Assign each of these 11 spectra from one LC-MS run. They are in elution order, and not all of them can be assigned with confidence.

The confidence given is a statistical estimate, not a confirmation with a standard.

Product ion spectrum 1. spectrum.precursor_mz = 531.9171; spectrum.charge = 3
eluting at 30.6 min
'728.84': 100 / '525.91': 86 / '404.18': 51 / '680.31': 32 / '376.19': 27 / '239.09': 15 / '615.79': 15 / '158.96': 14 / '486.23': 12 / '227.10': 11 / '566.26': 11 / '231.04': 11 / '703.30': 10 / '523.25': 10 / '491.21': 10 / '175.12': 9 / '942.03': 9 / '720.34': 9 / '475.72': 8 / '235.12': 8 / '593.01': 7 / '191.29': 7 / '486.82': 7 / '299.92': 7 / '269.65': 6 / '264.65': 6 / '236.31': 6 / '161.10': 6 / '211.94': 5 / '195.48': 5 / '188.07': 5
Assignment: HPEVSGQRPDDSNR (0.99)
Chemical formula: C63H100N24O25 | Species: Rattus norvegicus | Observed mass: 1592.729 Da
Peak labels:
728.84  y13^2+
525.91  p-H2O^3+
680.31  y12^2+
376.19  y3
615.79  y11^2+
486.23  y13^3+
227.10  internal-PE
566.26  y10^2+
703.30  y6
175.12  y1
235.12  b2

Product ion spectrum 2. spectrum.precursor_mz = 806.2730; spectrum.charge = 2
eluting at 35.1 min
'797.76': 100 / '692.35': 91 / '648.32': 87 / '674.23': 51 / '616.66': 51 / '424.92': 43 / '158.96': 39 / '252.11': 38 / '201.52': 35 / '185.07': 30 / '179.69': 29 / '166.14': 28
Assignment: no reliable match
Observed mass: 1610.531 Da

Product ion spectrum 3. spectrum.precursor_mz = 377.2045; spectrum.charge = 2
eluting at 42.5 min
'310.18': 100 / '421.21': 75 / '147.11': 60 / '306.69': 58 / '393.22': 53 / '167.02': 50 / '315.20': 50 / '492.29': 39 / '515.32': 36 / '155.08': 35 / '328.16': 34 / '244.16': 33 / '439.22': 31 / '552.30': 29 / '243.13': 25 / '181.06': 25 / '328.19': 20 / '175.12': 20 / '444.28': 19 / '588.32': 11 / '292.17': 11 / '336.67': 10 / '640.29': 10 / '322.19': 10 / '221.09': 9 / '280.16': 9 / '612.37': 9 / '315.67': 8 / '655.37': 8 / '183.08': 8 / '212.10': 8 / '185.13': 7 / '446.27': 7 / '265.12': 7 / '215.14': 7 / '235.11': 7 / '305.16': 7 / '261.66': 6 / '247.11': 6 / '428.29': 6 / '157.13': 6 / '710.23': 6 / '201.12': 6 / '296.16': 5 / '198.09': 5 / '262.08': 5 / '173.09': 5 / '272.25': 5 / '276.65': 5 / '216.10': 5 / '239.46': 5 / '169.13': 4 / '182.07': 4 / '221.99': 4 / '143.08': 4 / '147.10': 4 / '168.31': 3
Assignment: no confident match
Observed mass: 752.394 Da

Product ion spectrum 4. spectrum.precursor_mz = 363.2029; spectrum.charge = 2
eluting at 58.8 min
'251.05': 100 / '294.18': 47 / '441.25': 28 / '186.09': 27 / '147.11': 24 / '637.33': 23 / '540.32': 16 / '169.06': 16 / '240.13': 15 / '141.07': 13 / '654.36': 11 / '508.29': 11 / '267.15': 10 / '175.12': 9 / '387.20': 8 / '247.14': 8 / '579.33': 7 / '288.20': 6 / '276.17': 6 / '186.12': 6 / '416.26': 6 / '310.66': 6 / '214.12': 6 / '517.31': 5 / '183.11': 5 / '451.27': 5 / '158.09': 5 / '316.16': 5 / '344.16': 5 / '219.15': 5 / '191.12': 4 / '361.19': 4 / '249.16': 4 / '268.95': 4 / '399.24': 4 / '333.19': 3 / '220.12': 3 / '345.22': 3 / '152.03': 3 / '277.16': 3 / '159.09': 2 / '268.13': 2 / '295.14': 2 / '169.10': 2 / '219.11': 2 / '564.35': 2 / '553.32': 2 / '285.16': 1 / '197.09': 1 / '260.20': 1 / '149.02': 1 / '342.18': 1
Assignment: no reliable match
Observed mass: 724.391 Da

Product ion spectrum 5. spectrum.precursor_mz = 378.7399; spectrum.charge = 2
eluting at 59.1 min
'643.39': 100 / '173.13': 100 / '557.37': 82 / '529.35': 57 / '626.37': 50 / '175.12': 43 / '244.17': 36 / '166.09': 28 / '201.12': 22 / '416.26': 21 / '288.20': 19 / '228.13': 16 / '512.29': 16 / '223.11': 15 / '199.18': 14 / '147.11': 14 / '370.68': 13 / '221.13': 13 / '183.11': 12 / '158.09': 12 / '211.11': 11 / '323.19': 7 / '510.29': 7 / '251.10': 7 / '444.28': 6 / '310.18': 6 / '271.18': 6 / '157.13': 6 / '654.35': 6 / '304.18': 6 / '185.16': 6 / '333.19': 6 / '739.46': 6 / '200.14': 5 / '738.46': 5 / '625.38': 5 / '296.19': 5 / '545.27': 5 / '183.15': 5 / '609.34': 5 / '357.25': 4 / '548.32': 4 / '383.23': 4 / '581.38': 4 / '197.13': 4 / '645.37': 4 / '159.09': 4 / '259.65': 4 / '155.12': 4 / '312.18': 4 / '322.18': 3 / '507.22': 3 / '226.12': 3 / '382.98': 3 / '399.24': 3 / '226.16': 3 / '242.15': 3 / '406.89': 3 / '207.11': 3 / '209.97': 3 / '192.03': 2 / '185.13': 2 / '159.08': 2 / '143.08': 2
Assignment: no reliable match
Observed mass: 755.465 Da

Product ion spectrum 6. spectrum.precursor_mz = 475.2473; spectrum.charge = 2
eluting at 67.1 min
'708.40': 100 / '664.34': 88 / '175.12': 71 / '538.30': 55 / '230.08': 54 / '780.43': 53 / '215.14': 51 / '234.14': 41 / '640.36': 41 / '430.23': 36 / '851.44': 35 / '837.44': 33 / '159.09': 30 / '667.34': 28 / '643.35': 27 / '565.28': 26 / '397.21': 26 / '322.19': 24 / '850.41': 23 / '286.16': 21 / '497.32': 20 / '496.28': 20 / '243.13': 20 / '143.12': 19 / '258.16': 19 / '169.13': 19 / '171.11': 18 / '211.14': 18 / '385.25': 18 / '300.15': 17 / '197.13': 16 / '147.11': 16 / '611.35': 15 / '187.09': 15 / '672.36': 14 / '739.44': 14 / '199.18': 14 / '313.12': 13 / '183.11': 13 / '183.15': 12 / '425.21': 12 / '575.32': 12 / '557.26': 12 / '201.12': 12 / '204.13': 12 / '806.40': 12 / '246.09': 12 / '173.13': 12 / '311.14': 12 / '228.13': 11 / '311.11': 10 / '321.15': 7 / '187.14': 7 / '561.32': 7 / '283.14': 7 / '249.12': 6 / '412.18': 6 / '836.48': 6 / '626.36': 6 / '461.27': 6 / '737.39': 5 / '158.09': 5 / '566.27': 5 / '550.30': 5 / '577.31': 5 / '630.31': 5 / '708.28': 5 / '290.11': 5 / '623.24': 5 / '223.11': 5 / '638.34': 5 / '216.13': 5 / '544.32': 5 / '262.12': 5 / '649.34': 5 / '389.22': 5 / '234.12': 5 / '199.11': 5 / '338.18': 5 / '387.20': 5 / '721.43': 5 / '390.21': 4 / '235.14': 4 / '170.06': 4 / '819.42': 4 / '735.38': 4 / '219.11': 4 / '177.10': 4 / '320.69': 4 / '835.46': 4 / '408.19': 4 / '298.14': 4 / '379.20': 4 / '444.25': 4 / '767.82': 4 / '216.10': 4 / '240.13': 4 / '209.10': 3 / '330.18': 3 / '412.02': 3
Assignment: VWVNEFR (0.65)
Observed mass: 948.480 Da
Peak labels:
664.34  y5
175.12  y1
159.09  Imm-W
565.28  y4
322.19  y2
850.41  y6
286.16  b2
258.16  a2
283.14  y4^2+
158.09  y1-NH3

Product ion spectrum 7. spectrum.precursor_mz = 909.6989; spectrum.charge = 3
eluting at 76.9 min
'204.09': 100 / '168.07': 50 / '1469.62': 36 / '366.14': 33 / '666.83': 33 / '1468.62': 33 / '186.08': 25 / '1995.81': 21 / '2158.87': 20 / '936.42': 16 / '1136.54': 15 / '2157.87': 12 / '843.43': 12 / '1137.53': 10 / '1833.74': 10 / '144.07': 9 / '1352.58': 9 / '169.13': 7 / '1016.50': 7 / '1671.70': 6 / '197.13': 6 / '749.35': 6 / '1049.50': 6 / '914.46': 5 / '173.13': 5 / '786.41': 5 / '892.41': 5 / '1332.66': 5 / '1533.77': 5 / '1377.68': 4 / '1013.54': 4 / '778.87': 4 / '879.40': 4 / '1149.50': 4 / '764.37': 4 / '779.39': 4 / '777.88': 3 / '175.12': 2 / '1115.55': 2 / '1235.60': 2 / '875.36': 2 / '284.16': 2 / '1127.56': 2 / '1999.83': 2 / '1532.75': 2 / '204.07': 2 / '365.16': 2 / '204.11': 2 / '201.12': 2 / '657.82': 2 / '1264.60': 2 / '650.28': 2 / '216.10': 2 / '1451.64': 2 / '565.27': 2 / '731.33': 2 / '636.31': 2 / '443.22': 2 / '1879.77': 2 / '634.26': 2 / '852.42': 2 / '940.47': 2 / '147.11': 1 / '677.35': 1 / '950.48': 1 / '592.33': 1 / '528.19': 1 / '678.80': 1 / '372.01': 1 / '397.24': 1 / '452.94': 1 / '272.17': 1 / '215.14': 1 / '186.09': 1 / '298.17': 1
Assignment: unknown
Observed mass: 2726.075 Da

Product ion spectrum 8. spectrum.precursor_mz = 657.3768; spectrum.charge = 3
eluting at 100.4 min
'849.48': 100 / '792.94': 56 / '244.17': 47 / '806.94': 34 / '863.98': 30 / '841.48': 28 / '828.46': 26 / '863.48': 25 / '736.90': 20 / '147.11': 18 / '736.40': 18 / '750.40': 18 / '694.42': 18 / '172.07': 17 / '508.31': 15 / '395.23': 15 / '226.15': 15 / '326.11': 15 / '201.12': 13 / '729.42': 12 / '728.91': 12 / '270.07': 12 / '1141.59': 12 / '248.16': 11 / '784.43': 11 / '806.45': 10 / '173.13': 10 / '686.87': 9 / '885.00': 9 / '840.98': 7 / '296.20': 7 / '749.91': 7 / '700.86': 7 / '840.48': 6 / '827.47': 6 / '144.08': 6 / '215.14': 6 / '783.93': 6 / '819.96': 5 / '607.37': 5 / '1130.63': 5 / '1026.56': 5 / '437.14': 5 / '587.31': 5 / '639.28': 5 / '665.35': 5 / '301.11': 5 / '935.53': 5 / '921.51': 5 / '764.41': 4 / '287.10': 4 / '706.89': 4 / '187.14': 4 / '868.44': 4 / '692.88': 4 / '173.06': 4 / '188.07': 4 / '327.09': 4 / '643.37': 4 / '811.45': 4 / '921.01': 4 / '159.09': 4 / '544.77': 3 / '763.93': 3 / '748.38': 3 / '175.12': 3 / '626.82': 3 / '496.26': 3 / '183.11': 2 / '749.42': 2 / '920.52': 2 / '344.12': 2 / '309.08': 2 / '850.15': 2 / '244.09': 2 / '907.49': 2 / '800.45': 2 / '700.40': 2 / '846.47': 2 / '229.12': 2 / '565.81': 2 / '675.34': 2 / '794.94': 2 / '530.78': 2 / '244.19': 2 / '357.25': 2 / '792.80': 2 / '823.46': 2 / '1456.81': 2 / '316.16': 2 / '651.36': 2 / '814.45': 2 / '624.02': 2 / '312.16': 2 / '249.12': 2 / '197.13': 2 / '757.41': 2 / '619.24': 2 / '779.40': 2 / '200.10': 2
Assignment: no peptide assigned
Observed mass: 1969.109 Da

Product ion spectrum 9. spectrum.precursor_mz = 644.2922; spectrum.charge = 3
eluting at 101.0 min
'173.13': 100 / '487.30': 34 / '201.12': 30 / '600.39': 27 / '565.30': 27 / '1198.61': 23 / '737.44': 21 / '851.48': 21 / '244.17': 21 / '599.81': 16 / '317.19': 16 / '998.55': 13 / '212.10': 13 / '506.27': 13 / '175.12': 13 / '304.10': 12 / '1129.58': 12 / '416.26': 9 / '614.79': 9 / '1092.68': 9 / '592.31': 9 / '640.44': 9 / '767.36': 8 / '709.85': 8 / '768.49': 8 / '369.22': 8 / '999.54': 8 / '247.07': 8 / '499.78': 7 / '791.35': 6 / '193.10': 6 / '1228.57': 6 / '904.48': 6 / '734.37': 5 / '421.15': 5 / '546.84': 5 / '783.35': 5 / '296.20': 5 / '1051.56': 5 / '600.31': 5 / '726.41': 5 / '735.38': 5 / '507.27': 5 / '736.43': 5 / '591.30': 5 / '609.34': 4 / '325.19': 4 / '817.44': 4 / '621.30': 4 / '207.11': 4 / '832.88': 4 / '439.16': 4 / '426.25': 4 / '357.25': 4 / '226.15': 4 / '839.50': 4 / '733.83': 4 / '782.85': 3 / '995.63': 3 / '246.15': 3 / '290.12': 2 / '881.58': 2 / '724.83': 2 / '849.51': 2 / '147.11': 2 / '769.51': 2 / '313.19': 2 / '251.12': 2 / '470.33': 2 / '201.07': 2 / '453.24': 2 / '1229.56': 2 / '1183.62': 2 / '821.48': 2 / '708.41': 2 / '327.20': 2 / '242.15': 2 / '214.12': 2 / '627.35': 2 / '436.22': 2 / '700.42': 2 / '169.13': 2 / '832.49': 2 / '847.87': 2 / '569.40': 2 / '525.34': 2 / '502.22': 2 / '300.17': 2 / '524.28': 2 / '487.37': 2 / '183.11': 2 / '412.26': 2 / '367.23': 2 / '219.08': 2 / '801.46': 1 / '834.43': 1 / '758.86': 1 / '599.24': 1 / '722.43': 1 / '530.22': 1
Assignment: SLM[Oxidation]DGYCM[Oxidation]FNHLAVAAR (0.99)
Chemical formula: C82H127N23O25S3 | Species: Rattus norvegicus | Observed mass: 1929.855 Da
Peak labels:
173.13  a2
487.30  y5
201.12  b2
600.39  y6
737.44  y7
851.48  y8
317.19  y3
998.55  y9
175.12  y1
416.26  y4
369.22  y7^2+
499.78  y9^2+
783.35  y14-H2O^2+
426.25  y8^2+
246.15  y2
313.19  internal-AVAA
242.15  internal-AVA
300.17  y3-NH3
183.11  b2-H2O

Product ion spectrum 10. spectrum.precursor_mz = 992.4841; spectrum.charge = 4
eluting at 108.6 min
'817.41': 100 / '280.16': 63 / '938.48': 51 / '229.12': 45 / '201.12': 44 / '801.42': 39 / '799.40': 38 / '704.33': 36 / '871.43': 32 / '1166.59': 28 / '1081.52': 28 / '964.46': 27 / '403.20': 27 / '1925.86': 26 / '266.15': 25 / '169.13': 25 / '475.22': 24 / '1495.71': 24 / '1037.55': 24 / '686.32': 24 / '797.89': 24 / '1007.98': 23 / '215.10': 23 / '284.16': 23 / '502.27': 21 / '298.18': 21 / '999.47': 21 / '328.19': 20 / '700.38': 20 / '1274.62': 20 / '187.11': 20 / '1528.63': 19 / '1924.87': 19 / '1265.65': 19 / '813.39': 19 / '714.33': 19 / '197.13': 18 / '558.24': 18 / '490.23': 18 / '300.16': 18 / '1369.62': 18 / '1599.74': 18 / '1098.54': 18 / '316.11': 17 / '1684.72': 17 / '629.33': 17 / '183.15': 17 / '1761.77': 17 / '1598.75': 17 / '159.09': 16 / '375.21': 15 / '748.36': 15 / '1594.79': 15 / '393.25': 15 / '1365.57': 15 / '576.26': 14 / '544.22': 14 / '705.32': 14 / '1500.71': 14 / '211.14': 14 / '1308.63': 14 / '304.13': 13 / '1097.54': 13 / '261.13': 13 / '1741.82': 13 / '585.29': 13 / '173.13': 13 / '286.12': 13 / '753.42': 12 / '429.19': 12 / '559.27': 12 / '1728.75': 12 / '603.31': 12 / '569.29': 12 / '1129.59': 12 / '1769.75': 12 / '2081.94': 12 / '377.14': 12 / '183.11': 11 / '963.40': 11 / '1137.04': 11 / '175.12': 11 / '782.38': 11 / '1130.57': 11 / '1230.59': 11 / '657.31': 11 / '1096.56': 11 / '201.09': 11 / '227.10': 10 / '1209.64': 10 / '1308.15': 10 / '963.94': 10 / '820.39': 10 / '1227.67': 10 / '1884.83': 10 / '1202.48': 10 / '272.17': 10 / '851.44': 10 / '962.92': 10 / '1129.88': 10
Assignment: unknown
Observed mass: 3965.907 Da

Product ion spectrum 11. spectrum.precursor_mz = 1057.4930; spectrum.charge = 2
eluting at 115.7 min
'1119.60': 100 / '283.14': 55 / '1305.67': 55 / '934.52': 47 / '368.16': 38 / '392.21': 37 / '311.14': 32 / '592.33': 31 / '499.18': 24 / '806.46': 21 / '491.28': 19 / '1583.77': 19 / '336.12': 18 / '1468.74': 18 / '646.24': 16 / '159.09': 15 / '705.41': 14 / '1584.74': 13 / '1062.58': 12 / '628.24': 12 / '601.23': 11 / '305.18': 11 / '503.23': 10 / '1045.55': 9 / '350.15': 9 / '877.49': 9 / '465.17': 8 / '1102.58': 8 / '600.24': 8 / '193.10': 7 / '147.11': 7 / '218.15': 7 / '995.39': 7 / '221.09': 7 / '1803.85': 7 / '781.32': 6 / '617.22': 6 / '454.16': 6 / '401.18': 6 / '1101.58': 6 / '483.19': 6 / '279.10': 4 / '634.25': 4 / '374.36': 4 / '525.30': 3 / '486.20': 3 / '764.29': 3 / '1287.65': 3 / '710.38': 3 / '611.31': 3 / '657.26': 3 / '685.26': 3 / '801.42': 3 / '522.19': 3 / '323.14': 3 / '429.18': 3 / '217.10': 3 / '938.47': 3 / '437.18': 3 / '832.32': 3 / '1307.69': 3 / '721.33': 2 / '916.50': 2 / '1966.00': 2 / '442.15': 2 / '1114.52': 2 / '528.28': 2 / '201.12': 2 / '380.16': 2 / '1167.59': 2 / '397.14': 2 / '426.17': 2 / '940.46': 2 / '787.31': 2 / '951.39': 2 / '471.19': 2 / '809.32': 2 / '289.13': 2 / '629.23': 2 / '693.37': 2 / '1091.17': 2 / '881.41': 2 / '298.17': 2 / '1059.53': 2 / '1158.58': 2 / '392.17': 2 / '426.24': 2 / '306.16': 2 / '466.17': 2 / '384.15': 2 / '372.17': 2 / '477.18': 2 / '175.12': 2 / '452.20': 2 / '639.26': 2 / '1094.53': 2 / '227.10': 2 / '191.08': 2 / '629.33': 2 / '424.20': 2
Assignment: no peptide assigned
Observed mass: 2112.971 Da

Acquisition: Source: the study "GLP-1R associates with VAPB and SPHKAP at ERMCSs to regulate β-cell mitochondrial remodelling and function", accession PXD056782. Species of origin: Rattus norvegicus. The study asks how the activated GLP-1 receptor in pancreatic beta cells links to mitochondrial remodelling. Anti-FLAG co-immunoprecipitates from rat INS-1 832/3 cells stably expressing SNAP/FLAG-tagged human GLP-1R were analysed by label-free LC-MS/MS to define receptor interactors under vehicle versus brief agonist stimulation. Sample conditions: material: beta cell line (insulinoma cells); extract: anti-FLAG co-immunoprecipitate, on-bead tryptic digest. Peptides were produced with trypsin as the protease. Fragment spectra were generated by HCD and measured on Q Exactive.